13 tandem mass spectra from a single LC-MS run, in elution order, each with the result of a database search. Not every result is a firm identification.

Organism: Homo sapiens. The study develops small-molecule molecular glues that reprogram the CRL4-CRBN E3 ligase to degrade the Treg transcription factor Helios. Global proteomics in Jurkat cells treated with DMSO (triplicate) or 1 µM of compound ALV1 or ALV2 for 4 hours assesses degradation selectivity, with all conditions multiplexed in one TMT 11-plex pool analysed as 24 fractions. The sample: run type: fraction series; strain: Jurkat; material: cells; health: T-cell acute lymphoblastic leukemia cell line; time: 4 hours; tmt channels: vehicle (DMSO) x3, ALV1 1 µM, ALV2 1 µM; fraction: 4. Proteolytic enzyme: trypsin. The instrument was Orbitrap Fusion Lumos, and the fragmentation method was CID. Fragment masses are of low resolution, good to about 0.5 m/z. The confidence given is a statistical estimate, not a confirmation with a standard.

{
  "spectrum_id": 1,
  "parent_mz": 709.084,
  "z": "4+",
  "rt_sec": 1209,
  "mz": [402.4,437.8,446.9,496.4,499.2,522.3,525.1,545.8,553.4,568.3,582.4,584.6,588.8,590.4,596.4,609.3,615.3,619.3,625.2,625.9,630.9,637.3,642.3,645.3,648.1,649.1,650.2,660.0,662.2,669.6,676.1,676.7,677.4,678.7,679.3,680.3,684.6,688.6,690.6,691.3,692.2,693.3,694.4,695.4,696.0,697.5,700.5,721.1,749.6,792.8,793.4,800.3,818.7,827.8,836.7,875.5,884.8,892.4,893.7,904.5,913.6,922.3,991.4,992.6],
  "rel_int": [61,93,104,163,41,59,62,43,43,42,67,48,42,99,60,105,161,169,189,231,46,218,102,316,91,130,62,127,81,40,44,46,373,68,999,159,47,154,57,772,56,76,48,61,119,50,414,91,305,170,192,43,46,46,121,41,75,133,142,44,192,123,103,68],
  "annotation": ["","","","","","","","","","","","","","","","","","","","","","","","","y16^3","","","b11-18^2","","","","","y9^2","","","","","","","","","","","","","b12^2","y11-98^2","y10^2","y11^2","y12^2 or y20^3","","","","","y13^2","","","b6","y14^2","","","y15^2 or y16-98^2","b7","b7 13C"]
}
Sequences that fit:
1. (+229.16)-EVM(+15.99)ESAVGNSSGSGQNEES(+79.97)PRK(+229.16) | about even
2. (+229.16)-EVM(+15.99)ESAVGNSSGS(+79.97)GQNEESPRK(+229.16) | less likely
The fragments leave the site open.

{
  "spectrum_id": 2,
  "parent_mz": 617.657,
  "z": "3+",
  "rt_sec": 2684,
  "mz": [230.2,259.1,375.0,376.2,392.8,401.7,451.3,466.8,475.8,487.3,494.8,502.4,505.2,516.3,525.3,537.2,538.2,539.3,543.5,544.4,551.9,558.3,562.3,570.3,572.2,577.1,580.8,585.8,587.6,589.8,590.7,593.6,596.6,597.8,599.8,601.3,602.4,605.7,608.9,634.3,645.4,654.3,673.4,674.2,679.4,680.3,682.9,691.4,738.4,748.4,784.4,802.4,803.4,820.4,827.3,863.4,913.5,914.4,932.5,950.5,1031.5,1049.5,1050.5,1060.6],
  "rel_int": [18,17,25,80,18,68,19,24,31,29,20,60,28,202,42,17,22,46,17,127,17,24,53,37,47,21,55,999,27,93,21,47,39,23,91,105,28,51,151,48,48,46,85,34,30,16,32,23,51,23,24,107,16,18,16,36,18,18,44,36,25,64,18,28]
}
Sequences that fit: unassigned

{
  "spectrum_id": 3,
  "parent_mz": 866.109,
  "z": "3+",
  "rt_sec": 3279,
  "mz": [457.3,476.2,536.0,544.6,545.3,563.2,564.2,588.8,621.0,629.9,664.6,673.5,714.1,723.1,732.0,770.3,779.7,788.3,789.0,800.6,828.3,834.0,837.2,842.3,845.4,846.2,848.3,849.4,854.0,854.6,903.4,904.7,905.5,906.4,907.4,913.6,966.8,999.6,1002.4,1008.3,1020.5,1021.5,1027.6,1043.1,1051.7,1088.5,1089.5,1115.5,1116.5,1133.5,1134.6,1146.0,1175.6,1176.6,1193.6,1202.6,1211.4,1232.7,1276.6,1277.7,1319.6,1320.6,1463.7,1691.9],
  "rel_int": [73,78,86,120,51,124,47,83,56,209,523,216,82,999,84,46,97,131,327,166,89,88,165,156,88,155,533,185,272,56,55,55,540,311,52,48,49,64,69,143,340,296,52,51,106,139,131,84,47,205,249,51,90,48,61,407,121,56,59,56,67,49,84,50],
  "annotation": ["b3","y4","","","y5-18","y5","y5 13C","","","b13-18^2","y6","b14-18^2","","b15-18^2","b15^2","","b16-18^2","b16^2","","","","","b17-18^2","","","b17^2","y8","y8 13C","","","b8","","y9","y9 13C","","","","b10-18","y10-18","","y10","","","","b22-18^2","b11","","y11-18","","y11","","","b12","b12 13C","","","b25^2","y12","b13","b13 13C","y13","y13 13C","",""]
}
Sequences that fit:
1. (+229.16)-AGVSSGTNGGASTSVLDGPSTSSTIR picked at isotope +1 | highly likely
Protein: Melanoma-associated antigen D4 (MAGED4, Q96JG8)

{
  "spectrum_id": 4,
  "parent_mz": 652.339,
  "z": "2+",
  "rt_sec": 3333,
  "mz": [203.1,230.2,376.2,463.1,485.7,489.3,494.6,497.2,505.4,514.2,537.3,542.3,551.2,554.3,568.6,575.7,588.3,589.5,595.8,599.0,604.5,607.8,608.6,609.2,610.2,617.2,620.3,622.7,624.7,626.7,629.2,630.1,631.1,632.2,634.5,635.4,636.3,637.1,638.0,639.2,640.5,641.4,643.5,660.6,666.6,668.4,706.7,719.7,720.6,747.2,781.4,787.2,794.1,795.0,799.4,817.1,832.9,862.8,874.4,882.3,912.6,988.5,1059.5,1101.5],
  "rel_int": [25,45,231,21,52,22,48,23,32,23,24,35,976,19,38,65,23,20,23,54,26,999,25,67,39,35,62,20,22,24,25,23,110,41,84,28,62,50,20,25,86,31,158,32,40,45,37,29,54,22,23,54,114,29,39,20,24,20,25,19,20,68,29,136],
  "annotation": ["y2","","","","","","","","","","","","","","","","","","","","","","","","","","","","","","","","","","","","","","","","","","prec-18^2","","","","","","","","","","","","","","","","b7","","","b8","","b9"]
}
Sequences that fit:
1. (+229.16)-GDADQASNILA | highly likely
Protein: Matrin-3 (MATR3, P43243) | Specificity: one end was not made by the enzyme

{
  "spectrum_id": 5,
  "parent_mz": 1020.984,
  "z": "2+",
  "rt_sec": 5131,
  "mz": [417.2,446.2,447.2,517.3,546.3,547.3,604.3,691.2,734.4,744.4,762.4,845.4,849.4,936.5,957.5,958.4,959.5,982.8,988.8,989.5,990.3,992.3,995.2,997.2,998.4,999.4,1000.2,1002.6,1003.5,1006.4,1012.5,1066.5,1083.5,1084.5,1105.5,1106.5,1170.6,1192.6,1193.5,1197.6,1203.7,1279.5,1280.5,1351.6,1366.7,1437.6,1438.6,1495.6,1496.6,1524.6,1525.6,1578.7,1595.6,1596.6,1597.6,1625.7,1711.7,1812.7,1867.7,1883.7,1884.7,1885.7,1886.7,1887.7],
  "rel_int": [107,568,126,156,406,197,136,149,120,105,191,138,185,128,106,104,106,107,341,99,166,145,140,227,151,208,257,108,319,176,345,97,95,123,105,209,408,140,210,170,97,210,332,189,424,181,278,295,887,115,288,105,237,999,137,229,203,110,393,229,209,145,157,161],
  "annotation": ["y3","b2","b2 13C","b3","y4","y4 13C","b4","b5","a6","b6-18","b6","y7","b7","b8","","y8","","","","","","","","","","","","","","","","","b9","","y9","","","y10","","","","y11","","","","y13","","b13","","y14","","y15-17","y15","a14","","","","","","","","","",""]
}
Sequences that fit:
1. (+229.16)-TDASSASSFLDSD(-18.01)ELER | less likely
2. (+229.16)-TDASSASSFLD(-18.01)SDELER | less likely
3. (+229.16)-TDASSASSFLDS(-18.01)DELER | less likely
The fragments leave the site open.
Protein: RNA-binding protein 39 (RBM39, Q14498)

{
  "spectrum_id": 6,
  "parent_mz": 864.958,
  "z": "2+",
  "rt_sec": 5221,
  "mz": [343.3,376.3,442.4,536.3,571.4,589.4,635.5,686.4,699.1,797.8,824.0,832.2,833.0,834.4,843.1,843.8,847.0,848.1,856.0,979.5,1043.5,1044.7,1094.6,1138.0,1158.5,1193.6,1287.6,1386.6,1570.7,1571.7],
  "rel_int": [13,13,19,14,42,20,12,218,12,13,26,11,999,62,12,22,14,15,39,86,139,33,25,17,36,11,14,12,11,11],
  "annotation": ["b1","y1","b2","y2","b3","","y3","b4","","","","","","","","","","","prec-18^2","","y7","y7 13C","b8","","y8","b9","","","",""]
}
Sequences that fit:
1. (+229.16)-LVEN(+0.98)GGM(+15.99)FVC(+57.02)K(+229.16) | almost certain
Protein: Transcription elongation factor SPT5 (SUPT5H, O00267)

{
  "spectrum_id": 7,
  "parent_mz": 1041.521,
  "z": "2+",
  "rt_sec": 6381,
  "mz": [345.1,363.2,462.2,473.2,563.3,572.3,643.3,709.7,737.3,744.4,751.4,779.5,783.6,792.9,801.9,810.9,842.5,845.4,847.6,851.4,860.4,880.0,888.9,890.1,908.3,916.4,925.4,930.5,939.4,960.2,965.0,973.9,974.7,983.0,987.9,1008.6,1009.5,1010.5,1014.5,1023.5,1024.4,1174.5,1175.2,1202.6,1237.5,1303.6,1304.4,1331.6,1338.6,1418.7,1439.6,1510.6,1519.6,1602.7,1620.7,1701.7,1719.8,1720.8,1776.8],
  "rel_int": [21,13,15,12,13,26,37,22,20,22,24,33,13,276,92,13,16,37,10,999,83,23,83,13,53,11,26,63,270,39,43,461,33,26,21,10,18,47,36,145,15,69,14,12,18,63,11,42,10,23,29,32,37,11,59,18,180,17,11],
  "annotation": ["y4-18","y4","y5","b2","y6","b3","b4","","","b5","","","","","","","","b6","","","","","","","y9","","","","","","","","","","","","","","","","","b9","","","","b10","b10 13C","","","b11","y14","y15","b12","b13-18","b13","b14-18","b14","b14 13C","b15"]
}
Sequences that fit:
1. (+229.16)-ENVATTDTLES(+27.99)TTVGTSV | more likely than not
2. (+229.16)-ENVATTDT(+27.99)LESTTVGTSV | less likely
The fragments leave the site open.
Protein: Lysine--tRNA ligase (KARS1, Q15046)

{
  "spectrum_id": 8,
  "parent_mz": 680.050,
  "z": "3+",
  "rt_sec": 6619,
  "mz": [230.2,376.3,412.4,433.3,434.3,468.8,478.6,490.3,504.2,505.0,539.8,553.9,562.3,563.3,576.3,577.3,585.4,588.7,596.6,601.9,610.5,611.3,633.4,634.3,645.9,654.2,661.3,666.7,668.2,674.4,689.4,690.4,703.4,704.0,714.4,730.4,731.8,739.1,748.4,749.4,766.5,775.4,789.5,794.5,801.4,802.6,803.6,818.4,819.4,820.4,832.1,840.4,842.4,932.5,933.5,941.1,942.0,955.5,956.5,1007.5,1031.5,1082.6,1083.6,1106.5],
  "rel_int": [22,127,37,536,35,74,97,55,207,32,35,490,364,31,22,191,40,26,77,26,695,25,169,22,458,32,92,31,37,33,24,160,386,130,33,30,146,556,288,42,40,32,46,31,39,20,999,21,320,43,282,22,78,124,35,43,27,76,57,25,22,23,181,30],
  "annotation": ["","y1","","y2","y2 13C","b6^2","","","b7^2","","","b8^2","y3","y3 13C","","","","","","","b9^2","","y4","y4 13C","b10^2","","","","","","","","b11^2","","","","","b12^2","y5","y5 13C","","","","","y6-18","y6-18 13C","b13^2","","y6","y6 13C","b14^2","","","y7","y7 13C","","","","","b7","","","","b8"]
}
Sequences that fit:
1. (+229.16)-NDHINLAVLADAEGK(+229.16) | almost certain
Protein: Uncharacterized protein KIAA2013 (KIAA2013, Q8IYS2)

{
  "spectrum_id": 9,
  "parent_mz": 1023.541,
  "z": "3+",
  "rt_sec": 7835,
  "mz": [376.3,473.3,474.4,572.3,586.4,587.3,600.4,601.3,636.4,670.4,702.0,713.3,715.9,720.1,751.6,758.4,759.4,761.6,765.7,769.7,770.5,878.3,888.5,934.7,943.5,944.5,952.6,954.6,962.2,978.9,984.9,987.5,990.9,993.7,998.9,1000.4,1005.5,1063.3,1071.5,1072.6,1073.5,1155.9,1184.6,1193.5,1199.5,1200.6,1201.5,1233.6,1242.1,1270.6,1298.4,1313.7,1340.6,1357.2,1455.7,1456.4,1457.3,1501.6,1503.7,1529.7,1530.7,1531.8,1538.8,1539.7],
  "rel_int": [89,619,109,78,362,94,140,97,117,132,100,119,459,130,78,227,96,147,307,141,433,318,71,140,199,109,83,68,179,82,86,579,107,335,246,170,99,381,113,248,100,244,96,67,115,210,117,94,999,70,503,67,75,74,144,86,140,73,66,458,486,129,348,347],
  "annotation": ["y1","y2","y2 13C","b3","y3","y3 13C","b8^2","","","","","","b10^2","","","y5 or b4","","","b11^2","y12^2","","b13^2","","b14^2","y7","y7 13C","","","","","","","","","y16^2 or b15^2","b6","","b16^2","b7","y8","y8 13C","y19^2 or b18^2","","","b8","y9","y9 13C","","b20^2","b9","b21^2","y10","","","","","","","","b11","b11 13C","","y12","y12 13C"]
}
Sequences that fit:
1. (+229.16)-RGEWELAQAC(+57.02)VPQLQEGQGDIPK(+229.16) picked at isotope +1 | about even
2. (+229.16)-RGEWELAQAC(+57.02)VPQ(+0.98)LQEGQGDIPK(+229.16) | less likely
3. (+229.16)-RGEWELAQAC(+57.02)VPQLQ(+0.98)EGQGDIPK(+229.16) | less likely
A deamidated peptide is hard to tell from a heavier isotope of the unmodified one.
Protein: Zinc finger FYVE domain-containing protein 26 (ZFYVE26, Q68DK2)

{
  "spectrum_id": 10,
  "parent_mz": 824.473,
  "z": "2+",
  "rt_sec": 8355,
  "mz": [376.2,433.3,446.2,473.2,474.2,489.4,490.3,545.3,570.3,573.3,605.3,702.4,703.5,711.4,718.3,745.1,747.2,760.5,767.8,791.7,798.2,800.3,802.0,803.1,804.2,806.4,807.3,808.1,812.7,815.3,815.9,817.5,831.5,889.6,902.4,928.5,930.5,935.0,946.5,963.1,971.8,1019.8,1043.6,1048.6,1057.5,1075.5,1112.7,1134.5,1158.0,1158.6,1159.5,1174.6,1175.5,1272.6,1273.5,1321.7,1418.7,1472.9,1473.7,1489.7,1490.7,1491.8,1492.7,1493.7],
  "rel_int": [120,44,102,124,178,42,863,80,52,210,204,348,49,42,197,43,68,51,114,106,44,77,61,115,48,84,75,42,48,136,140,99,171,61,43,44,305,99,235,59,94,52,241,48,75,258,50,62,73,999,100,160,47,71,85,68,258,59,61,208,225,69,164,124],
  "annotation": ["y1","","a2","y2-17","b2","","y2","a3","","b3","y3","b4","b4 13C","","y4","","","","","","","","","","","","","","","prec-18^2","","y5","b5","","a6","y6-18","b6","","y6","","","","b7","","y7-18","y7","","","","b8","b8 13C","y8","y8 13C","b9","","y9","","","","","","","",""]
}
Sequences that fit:
1. (+229.16)-PFVEEVIDNK(+229.16) | almost certain
Protein: Glomulin (GLMN, Q92990)

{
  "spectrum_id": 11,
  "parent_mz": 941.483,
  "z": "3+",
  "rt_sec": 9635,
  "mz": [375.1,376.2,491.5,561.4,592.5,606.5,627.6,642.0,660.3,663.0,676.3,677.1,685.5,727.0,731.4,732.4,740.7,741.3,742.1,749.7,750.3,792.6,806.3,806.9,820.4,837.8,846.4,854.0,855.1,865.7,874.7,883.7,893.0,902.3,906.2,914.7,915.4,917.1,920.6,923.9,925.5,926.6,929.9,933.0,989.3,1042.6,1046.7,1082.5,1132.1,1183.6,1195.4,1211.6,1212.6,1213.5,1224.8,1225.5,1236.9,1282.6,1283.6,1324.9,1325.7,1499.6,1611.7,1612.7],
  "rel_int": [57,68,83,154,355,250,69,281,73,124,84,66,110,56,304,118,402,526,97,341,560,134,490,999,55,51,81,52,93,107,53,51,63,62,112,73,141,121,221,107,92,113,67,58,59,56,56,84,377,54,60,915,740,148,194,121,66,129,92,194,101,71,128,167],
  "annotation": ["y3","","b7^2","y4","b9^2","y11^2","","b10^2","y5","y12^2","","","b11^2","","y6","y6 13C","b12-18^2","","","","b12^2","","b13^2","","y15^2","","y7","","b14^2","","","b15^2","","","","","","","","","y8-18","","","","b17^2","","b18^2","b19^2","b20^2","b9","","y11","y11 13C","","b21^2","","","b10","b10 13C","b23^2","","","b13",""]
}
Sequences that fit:
1. (+229.16)-HGLEVSEMAVSELPGNPN(+0.98)AVWTVR | highly likely
2. (+229.16)-HGLEVSEMAVSELPGN(+0.98)PNAVWTVR | less likely
The fragments leave the site open.
Protein: Splicing factor 3B subunit 3 (SF3B3, Q15393)

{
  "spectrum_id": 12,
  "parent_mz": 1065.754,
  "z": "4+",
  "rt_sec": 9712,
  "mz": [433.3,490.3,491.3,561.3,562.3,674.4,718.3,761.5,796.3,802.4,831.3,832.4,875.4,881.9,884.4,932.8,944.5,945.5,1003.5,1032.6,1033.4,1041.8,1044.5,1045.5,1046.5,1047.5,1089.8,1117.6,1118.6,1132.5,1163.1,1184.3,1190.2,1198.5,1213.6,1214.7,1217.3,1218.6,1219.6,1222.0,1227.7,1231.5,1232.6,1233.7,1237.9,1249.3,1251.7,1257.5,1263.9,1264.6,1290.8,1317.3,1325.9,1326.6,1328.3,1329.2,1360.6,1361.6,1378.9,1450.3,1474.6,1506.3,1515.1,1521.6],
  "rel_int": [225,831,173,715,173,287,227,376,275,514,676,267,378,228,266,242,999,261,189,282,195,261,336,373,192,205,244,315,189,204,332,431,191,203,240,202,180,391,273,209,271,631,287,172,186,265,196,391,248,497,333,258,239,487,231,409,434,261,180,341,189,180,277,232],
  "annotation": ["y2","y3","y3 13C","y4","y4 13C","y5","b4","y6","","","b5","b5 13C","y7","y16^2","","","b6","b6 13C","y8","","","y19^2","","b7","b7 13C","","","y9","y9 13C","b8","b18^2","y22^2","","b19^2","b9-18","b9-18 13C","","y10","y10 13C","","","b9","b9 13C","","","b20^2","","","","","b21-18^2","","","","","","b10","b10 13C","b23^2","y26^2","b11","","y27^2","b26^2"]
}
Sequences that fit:
1. (+229.16)-EDEDIITSVENEEC(+57.02)DGLM(+15.99)ATTASGDITNQNSLAGGK(+229.16) picked at isotope +1 | almost certain
Protein: Biorientation of chromosomes in cell division protein 1-like 1 (BOD1L1, Q8NFC6)

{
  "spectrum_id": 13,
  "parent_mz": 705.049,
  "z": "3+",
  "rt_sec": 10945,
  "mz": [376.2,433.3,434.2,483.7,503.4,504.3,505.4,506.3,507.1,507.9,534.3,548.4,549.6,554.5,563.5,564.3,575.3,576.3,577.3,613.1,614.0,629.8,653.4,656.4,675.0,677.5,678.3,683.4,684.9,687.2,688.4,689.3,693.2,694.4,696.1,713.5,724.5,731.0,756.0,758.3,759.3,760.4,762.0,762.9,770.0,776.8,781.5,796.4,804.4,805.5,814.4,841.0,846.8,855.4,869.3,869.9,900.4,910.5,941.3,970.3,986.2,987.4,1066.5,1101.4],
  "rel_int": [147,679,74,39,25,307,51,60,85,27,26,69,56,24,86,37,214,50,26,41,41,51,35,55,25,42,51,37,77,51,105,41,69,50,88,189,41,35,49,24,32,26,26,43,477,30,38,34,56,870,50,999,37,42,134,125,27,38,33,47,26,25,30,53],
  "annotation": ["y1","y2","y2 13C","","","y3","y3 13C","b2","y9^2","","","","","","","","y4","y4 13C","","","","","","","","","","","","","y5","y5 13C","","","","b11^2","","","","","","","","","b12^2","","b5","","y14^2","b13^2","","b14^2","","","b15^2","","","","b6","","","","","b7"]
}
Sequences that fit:
1. (+229.16)-YLAGFC(+57.02)C(+57.02)PLGGLAAGK(+229.16) | almost certain
Protein: Fanconi anemia core complex-associated protein 100 (FAAP100, Q0VG06)